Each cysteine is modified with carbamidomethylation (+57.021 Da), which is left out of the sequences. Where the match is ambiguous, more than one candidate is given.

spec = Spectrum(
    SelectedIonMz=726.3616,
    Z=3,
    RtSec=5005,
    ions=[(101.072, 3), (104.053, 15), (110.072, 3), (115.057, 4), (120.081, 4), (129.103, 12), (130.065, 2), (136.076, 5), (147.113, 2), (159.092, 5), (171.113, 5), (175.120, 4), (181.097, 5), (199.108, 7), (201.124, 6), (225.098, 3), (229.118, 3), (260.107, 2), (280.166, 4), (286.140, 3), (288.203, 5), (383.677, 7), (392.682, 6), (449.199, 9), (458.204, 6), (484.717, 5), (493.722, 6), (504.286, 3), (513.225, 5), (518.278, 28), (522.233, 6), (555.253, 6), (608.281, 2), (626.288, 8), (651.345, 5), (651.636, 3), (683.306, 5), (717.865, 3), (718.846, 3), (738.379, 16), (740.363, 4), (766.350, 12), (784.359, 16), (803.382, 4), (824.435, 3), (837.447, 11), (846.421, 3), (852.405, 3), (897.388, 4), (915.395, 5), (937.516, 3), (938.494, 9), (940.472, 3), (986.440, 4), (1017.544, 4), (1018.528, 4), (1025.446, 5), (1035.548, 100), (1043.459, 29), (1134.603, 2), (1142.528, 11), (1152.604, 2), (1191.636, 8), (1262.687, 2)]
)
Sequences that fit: {"SHTSAAAGTMAGVPTVSFSELR": "near certain, 99%"}
Precursor mass error: +2.2 ppm
Intensity explained: 83%
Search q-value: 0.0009
Organism: Mus musculus
Observed mass: 2176.063 Da
Matched peaks: 104.05: Imm-M; 110.07: Imm-H; 120.08: Imm-F; 171.11: internal-PT-CO; 175.12: y1; 181.10: internal-PT-H2O; 199.11: internal-PT; 201.12: internal-TV; 225.10: b2; 260.11: internal-MAG; 288.20: y2; 383.68: b9-H2O^2; 392.68: b9^2; 449.20: b10-H2O^2; 458.20: b10^2; 484.72: b11-H2O^2; 493.72: b11^2; 513.23: b12-H2O^2; 518.28: y9^2; 522.23: b12^2; 555.25: b6; 608.28: b7-H2O; 626.29: b7; 651.35: y5; 683.31: b8; 738.38: y6; 766.35: b9-H2O; 784.36: b9; 837.45: y7; 897.39: b10-H2O; 915.40: b10; 938.49: y8; 986.44: b11; 1017.54: y9-H2O; 1018.53: y9-NH3; 1025.45: b12-H2O; 1035.55: y9; 1043.46: b12; 1142.53: b13; 1191.64: y11

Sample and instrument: The specimen is from Mus musculus. The peptides result from digestion with trypsin. Measured on Q Exactive HF-X (HCD).